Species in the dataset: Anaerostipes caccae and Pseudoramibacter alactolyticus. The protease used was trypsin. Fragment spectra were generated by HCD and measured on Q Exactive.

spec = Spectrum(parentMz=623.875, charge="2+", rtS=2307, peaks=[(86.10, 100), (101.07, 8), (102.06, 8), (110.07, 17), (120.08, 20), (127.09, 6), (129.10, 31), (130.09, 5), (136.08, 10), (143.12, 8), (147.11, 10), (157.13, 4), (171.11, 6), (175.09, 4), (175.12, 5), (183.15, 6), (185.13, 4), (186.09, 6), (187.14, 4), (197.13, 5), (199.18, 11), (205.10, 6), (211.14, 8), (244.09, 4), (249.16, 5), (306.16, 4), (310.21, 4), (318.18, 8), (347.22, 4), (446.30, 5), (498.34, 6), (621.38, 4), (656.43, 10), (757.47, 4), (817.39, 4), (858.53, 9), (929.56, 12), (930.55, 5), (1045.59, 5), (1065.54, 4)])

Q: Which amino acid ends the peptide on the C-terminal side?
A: Lysine, written K.

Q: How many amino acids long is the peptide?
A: Residues: 12.

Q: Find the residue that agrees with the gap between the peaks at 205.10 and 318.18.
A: The gap equals 113.08 and corresponds to leucine or isoleucine (L/I), which has a residue mass of 113.08.

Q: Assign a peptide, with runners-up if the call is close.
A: FGIATTPIVTVK, probability 0.99

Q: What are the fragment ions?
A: 86.10 L/I immonium, 120.08 F immonium, 129.10 y1-H2O, 130.09 y1-NH3, 143.12 internal GI-CO, 147.11 y1, 157.13 internal IA-CO, 171.11 internal GI, 183.15 internal PI-CO, 185.13 internal IA, 205.10 b2, 211.14 internal PI, 310.21 internal PIV, 318.18 b3, 347.22 y3, 446.30 y4, 656.43 y6, 757.47 y7, 858.53 y8, 929.56 y9

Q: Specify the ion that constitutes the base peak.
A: That peak, m/z 86.10, is L/I immonium: the immonium ion of leucine or isoleucine.

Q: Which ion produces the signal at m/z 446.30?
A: At m/z 446.30 the ion is y4, which denotes the last 4 residues (VTVK), charge 1+.

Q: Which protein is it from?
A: Orotate phosphoribosyltransferase (pyrE, E6MGH1, Pseudoramibacter alactolyticus), residues 177 to 188.

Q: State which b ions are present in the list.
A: b2 and b3.